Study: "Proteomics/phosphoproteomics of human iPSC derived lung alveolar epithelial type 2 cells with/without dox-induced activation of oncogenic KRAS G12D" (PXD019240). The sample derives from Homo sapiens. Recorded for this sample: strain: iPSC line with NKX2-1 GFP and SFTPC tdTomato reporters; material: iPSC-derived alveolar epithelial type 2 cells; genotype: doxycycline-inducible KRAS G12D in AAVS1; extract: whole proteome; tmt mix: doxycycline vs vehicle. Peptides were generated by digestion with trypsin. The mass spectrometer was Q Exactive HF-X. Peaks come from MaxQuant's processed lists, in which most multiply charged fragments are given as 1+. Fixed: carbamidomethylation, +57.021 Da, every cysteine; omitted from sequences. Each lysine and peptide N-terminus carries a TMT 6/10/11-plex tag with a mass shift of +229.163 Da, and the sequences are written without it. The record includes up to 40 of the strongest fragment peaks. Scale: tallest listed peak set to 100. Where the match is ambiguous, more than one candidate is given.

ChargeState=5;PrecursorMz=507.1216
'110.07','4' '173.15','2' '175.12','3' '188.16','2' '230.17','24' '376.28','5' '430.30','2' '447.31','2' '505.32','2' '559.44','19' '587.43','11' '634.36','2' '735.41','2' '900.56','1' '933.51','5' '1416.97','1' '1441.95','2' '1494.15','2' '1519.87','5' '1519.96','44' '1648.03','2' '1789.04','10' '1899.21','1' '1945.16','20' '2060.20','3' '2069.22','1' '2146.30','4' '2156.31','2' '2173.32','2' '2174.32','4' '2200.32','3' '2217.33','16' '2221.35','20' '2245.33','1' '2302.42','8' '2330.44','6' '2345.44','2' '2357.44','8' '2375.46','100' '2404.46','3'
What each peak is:
376.28 → y_1 +K
505.32 → y_2 +E
634.36 → y_3 +E
735.41 → y_4 +T
933.51 → y_6 +PT
1648.03 → y_8 +KK
1945.16 → y_11 +PAE
587.43 → b_1 +K
2156.31 → b_11
559.44 → a_1
230.17 → intact tag
Putative IDs: {"KPAEKKPTTEEK": "high, 99%"}
PTMs: only the fixed ones | Molecular formula: C100[13C]20H204N21[15N]5O31 | Calculated mass: 2530.5709 Da | Protein match: Large ribosomal subunit protein uL4 (RPL4, P36578) | Protein positions: 412-423 | Neutral mass: 2530.572 Da